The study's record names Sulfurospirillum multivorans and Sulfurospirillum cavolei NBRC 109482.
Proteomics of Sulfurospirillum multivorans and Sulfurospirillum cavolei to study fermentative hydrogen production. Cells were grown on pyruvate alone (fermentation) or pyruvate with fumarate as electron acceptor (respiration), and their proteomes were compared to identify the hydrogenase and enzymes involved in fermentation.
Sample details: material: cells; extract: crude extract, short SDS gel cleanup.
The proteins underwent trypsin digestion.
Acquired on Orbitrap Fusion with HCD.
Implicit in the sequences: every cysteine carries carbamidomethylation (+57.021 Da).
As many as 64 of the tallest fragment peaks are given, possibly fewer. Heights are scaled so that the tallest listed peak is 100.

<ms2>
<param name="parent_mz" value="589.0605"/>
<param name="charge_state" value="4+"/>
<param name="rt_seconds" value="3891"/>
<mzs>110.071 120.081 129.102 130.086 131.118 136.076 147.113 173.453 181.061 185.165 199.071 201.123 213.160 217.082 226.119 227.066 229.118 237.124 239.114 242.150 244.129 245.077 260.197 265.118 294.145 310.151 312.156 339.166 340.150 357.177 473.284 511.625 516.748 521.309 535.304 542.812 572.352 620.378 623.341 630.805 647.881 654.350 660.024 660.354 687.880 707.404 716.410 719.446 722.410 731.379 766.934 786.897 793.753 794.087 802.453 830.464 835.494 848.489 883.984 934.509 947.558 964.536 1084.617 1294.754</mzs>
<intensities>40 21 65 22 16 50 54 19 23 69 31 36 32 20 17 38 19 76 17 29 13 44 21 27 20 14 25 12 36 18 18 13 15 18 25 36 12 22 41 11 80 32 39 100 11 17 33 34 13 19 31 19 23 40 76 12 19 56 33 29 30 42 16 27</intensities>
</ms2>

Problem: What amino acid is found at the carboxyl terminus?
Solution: Residue: lysine (K).

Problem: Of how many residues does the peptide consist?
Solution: 20 residues long.

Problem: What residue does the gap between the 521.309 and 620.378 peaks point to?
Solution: The two peaks differ by 99.069; this matches valine (V), residue mass 99.068.

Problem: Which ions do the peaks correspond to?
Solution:
* 147.11 = y(1)
* 260.20 = y(2)
* 521.31 = y(4)
* 620.38 = y(5)
* 719.45 = y(6)
* 848.49 = y(7)
* 947.56 = y(8)
* 1084.62 = y(9)
* 542.81 = y(9)++
* 1294.75 = y(11)
* 647.88 = y(11)++
* 716.41 = y(12)++
* 766.93 = y(13)++
* 511.63 = y(13)+++
* 802.45 = y(14)++
* 535.30 = y(14)+++
* 883.98 = y(15)++
* 934.51 = y(16)++
* 623.34 = y(16)+++
* 245.08 = b(2)
* 129.10 = y(1)-H2O
* 130.09 = y(1)-NH3
* 707.40 = y(12)-H2O++
* 227.07 = b(2)-H2O
* 340.15 = b(3)-H2O
* 217.08 = a(2)
* 201.12 = int. DL-CO
* 229.12 = int. DL
* 237.12 = int. TY-CO
* 239.11 = int. TH
* 242.15 = int. LQ
* 265.12 = int. TY
* 310.15 = int. ATH
* 357.18 = int. DLQ
* 110.07 = imm H
* 120.08 = imm F
* 136.08 = imm Y

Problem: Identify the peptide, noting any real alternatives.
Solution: EDLQTYATHPIHVEVVNFIK (near certain, 99%)